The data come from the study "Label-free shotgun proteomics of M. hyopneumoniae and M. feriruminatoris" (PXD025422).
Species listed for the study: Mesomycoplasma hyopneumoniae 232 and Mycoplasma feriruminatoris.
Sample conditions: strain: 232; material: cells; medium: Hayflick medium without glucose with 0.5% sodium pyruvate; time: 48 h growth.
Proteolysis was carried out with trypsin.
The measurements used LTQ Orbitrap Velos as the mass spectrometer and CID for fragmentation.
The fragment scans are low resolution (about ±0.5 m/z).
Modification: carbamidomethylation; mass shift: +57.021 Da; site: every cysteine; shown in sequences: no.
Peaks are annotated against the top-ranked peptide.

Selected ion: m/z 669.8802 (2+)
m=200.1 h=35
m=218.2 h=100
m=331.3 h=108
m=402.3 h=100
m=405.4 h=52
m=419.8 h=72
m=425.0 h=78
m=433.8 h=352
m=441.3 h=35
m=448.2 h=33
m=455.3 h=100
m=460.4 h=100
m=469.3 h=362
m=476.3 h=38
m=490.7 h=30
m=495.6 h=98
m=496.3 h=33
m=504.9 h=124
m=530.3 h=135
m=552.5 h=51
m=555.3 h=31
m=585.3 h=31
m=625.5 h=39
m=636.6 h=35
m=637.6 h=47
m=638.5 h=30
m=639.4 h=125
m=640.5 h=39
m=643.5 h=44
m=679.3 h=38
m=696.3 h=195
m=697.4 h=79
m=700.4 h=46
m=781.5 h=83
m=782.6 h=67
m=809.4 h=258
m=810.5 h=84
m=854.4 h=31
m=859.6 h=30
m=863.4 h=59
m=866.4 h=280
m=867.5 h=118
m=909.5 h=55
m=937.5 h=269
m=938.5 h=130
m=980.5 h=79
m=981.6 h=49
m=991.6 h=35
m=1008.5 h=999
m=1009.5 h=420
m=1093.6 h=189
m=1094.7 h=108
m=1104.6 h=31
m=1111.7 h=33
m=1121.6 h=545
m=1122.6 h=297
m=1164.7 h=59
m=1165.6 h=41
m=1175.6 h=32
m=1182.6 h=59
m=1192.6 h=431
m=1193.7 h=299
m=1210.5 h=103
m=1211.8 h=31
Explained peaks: y(2) +AK 218.2 | y(3) +I 331.3 | y(4) +A 402.3 | y(6) +GA 530.3 | y(7) +I 643.5 | y(8) +G 700.4 | y(9) +Y 863.4 | y(11) +TF 1111.7 | y(12) +A 1182.6 | b(4) 476.3 | b(5) +Y 639.4 | b(6) +G 696.3 | b(7) +I 809.4 | b(8) +G 866.4 | b(8)²⁺ 433.8 | b(9) +A 937.5 | b(9)²⁺ 469.3 | b(10) +A 1008.5 | b(10)²⁺ 504.9 | b(11) +I 1121.6 | b(12) +A 1192.6 | y(5)-H2O 455.3 | b(6)-NH3 679.3 | b(10)-NH3 991.6 | b(11)-NH3 1104.6 | b(12)-NH3 1175.6 | a(4) 448.2 | a(7) 781.5 | a(9) 909.5 | a(10) 980.5 | y(11)-H2O or a(11) 1093.6 | b(5) M+1 640.5 | b(6) M+1 697.4 | b(7) M+1 810.5 | b(8) M+1 867.5 | b(9) M+1 938.5 | b(10) M+1 1009.5 | b(11) M+1 1122.6 | b(12) M+1 1193.7
Top hit: RATFYGIGAAIAK
Confidence in the match: 0.99
PTMs: none
Precursor mass error: +0.2 ppm
Intensity explained: 84%
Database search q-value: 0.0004
Neutral mass: 1337.746 Da